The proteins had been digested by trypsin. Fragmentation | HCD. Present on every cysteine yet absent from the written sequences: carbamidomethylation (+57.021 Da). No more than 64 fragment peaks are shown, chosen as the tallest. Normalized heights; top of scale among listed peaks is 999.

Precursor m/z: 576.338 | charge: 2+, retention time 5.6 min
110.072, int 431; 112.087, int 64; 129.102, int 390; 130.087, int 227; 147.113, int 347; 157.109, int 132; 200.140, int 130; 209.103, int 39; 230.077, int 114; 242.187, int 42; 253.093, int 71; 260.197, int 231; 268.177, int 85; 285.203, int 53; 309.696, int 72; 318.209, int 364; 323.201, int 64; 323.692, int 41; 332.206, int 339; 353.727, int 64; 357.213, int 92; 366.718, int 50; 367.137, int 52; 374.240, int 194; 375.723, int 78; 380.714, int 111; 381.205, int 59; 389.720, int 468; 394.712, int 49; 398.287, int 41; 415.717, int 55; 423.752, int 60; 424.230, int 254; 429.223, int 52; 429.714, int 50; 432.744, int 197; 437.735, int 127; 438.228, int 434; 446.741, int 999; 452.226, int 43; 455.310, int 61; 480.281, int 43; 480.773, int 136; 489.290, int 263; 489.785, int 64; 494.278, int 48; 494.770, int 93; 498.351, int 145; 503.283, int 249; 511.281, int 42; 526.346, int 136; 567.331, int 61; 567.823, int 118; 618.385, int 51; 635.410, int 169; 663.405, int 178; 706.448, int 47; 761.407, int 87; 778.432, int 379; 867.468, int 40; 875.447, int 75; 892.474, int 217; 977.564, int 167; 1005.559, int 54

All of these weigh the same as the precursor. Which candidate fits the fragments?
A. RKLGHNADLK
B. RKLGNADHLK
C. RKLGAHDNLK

C = RKLGAHDNLK.

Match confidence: 99%
Fragment annotation:
mz,ion
110.072,H immonium
112.087,R-NH3 immonium
129.102,y_1-H2O
130.087,y_1-NH3
147.113,y_1
209.103,internal-AH
230.077,internal-DN
242.187,y_2-H2O
253.093,internal-HD
260.197,y_2
268.177,b_2-NH3
285.203,b_2
323.201,b_6-H2O++
323.692,b_6-NH3++
332.206,b_6++
357.213,y_3-NH3
367.137,internal-HDN
374.240,y_3
380.714,b_7-H2O++
381.205,b_7-NH3++
389.720,b_7++
398.287,b_3
437.735,b_8-H2O++
438.228,b_8-NH3++
446.741,b_8++
455.310,b_4
494.278,b_9-H2O++
494.770,b_9-NH3++
498.351,a_5
503.283,b_9++
526.346,b_5
567.331,p-H2O++
567.823,p-NH3++
635.410,a_6
663.405,b_6
761.407,b_7-NH3
778.432,b_7
867.468,y_8
875.447,b_8-NH3
892.474,b_8
977.564,a_9
1005.559,b_9